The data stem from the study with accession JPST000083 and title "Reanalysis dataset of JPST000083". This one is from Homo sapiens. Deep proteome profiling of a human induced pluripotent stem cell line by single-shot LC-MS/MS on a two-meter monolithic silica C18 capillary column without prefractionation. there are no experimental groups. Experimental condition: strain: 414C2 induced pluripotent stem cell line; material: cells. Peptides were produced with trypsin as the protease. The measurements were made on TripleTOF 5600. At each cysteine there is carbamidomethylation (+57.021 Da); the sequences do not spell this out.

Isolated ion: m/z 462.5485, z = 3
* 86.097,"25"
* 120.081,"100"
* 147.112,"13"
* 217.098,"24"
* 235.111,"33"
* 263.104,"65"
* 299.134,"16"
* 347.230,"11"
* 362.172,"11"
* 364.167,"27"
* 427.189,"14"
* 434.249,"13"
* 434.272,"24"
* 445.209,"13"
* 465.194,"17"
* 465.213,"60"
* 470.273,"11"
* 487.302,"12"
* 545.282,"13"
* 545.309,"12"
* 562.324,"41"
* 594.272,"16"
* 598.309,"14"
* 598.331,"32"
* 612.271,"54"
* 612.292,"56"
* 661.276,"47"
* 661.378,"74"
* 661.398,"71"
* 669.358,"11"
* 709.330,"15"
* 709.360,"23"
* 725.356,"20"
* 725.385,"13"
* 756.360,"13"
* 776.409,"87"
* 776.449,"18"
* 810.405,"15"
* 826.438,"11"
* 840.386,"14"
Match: TGGTQTDLFTCGK - 0.99
Modifications: only the fixed ones; Matched intensity: 37%; Bonds covered: 7 of 12; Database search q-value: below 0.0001; Stretches of unproven order: T1-Q5, C11-G12
Explained peaks:
immonium L/I 86.097
immonium F 120.081
y1+ 147.112
b4-H2O+ 299.134
y3+ 364.167
b5-H2O+ 427.189
b5+ 445.209
y4+ 465.213
y5-H2O+ 594.272
y5+ 612.271
b7+ 661.276
y6+ 725.356
b8-H2O+ 756.360
y7+ 840.386